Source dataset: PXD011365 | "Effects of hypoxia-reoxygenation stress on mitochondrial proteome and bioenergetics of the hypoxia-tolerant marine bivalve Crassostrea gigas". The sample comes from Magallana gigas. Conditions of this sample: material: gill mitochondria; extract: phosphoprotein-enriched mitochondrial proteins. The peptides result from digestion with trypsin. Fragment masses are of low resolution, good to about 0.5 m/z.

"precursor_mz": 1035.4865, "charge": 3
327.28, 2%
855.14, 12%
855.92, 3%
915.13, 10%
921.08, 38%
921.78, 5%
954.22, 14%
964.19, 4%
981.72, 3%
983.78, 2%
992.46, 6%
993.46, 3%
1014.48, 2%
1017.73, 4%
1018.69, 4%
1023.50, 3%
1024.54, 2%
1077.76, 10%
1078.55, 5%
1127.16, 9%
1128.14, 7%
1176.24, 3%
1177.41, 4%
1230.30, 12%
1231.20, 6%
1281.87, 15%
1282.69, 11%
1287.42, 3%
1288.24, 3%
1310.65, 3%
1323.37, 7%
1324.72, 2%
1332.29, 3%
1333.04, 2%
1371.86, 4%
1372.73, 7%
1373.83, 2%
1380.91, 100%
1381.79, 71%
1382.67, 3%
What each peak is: 921.78 = y7, 1077.76 = y19²⁺, 1127.16 = y20²⁺ +V, 1281.87 = y23²⁺ +PLV, 855.14 = y23³⁺, 1332.29 = y24²⁺ +T, 954.22 = y26³⁺ +VP, 983.78 = y17-H2O²⁺, 1323.37 = y24-H2O²⁺, 1371.86 = y25-H2O²⁺, 915.13 = y25-H2O³⁺, 1380.91 = y11 or y25²⁺
Top hit: SGTVPTPLVVGLGSAC[Carbamidomethyl]EVAMQEMEYDHAR
Probability correct: 90%
Formula: C131H210N36O45S3
Explained intensity: 47%
Backbone bonds with an ion: 6 of 28
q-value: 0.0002
Source protein: cysteine desulfurase (CGI_10010415, K1QKG9)
Position in protein: 303-331
Taxon: Magallana gigas